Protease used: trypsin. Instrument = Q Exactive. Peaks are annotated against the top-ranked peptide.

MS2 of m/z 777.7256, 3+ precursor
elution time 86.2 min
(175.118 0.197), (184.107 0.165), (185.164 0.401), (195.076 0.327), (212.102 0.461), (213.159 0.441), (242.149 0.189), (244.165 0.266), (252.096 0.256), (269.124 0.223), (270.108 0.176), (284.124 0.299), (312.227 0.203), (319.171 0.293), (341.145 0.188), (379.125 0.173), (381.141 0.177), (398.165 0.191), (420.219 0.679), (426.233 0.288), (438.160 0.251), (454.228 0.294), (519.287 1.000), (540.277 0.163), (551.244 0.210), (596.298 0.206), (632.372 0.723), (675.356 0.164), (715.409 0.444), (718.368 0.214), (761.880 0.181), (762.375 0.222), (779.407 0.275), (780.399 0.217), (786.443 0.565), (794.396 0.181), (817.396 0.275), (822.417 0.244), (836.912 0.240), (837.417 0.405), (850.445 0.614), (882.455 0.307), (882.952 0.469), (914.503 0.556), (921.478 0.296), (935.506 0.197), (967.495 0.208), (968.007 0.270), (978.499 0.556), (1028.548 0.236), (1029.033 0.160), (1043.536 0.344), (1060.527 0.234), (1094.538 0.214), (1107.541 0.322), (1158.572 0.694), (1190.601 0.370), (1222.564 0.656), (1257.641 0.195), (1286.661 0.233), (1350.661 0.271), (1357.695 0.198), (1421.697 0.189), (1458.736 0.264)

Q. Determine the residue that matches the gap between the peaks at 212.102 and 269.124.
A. Measured gap 57.022 versus residue mass 57.021: a match to glycine (G).

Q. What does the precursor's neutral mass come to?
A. Using (m/z − 1.00728) × 3, the mass is 2330.155 Da.

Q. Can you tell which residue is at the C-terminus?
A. That is arginine (R).

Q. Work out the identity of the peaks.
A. 519.287 is y5, 632.372 is y6, 1158.572 is y12-CH4SO, 420.219 is y4, 1222.564 is y12, 850.445 is y8, 786.443 is y8-CH4SO, 914.503 is y10-CH4SO, 978.499 is y10, 882.952 is y17^2 isotope, 212.102 is b2, 715.409 is y7-CH4SO, 213.159 is internal IV, 185.164 is internal IV-CO, 195.076 is b2-NH3, 1107.541 is y11, 882.455 is y17^2, 284.124 is internal PGE, 921.478 is y9, 454.228 is internal PGEGI, 319.171 is y3, 779.407 is y7, 817.396 is y16-NH3^2, 1350.661 is y13, 252.096 is b3-NH3, 438.160 is b5-NH3, 1060.527 is y21^2, 1286.661 is y13-CH4SO, 269.124 is b3, 762.375 is y7-NH3, 551.244 is b6-NH3, 967.495 is y19^2, 1357.695 is y14-CH4SO, 175.118 is y1, 935.506 is y19-CH4SO^2, 398.165 is b4, 242.149 is internal IQ, 1421.697 is y14, 341.145 is internal PGEG, 761.880 is y15^2, 381.141 is b4-NH3, 184.107 is a2

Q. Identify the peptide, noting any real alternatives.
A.
- NPGEGIIQTAKDEGAAM[+15.9949]IVTGSR (99%)

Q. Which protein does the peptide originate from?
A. UspA domain-containing protein (MEDL_14595, A0A8S3QZ01), residues 112 to 134.

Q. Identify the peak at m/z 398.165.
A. The peak at m/z 398.165 is b4: the first 4 residues (NPGE), charge 1+.